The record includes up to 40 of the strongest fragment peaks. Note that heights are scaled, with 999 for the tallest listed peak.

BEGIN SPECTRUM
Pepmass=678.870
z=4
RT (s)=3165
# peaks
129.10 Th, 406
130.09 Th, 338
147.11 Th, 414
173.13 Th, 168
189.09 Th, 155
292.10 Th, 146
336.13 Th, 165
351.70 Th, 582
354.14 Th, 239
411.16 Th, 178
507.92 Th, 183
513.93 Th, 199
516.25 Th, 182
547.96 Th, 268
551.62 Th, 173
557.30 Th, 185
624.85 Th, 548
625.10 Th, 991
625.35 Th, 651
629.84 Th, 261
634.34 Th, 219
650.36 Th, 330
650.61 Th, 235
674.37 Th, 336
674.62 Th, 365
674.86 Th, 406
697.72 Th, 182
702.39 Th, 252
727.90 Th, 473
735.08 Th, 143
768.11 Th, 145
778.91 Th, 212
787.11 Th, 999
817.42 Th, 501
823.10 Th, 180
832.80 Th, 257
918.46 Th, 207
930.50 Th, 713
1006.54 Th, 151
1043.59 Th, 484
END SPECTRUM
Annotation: 147.11 [y(1)] | 702.39 [y(6)] | 351.70 [y(6)^2] | 817.42 [y(7)] | 930.50 [y(8)] | 1043.59 [y(9)] | 727.90 [y(13)^2] | 735.08 [y(19)^3] | 768.11 [y(20)^3] | 787.11 [y(21)^3] | 832.80 [y(22)^3] | 624.85 [y(22)^4] | 354.14 [b(3)] | 411.16 [b(4)] | 516.25 [b(9)^2] | 629.84 [b(11)^2] | 778.91 [b(14)^2] | 557.30 [b(15)^3] | 823.10 [b(22)^3] | 129.10 [y(1)-18] | 130.09 [y(1)-17] | 336.13 [b(3)-18] | 189.09 [a(2)] | 674.37 [parent-18^4] | 674.62 [parent-17^4] | 625.10 [y(22)^4 13C] | 625.35 [y(22)^4 13C2] | 674.86 [parent-17^4 13C]
Suggested sequence: DTHGVIHRDVKPSNILLDERGNVK, 99%
Calculated mass: 2711.4467 Da
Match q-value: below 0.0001
Stretches of unproven order: D1-T2, I6-D9, V10-K11, P12-N14, E19-N22

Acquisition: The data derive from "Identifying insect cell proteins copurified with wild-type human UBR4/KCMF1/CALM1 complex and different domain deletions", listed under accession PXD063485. The origin of the sample is Trichoplusia ni. Sample details: strain: High Five cells; material: purified recombinant human UBR4/KCMF1/CALM1 complex with copurified insect proteins; extract: HisTrap affinity and size-exclusion purification. The proteins underwent trypsin digestion. For these measurements the instrument was Orbitrap Exploris 480 and fragmentation was done by HCD.